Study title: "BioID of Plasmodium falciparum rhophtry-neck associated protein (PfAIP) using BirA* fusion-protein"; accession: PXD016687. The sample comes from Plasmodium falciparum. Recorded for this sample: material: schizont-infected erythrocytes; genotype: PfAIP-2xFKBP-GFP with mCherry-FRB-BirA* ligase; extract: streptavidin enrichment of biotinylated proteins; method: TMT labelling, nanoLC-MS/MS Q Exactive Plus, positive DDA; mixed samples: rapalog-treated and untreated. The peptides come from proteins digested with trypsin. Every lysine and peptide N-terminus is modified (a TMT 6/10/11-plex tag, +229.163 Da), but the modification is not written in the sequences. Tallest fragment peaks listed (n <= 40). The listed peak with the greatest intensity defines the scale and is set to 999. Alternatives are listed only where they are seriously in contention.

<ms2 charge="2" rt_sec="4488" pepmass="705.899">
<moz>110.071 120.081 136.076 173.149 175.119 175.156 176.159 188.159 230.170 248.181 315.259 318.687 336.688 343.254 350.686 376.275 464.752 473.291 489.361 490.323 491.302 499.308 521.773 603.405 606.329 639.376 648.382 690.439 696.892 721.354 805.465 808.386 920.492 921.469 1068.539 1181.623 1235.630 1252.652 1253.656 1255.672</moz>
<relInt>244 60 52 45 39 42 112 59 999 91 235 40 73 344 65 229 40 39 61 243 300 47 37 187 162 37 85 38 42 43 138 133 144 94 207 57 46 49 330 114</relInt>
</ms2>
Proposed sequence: IFISDDKD
Estimated probability: 99%
Chemical formula: C58[13C]8H105N11[15N]2O20
Precursor neutral mass: 1409.783 Da
Termini: one end was not made by the enzyme
Peak annotations: Imm-F 120.081, tag ion 230.170, a1 315.259, b1 343.254, y2-H2O 473.291, b2 490.323, y2 491.302, b3 603.405, y3 606.329, b7++ 639.376, b4 690.439, precursor-H2O++ 696.892, y4 721.354, b5 805.465, y5 808.386, b6 920.492, y6 921.469, y7 1068.539